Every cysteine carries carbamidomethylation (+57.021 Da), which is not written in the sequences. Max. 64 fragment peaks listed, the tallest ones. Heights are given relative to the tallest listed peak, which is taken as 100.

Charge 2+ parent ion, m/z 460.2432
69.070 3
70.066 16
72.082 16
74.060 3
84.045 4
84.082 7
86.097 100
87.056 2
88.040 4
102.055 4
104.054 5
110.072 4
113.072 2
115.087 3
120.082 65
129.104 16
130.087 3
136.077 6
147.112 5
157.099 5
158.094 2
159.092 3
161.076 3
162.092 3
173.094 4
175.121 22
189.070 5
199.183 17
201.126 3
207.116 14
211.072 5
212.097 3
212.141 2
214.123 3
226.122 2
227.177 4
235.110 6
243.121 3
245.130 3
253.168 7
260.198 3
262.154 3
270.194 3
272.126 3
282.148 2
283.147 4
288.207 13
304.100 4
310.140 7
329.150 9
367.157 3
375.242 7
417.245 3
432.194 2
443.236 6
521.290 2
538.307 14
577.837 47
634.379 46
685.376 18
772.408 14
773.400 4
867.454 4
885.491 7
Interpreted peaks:
  175.121 y1 +R
  262.154 y2 +S
  375.242 y3 +L
  538.307 y4 +Y
  685.376 y5 +F
  772.408 y6 +S
  235.110 b2 +FS
  158.094 y1-NH3
  245.130 y2-NH3
  207.116 a2
  201.126 LS internal
  86.097 Imm-L/I
  120.082 Imm-F
  136.077 Imm-Y
Shortlist:
1. FSFYLSR (99%)
Theoretical neutral mass: 918.4600 Da
Share of listed intensity explained: 45%
Cleavages seen: 6 of 6
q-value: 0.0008
Protein: Cathepsin D (CTSD, P07339)
Precursor neutral mass: 918.472 Da
Termini: one end was not made by the enzyme

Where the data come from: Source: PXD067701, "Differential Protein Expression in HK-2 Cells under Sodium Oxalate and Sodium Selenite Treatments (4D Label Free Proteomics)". The origin of the sample is Homo sapiens. Recorded for this sample: strain: HK-2; material: cells. The proteins underwent trypsin digestion. Recorded with HCD fragmentation (instrument: Q Exactive).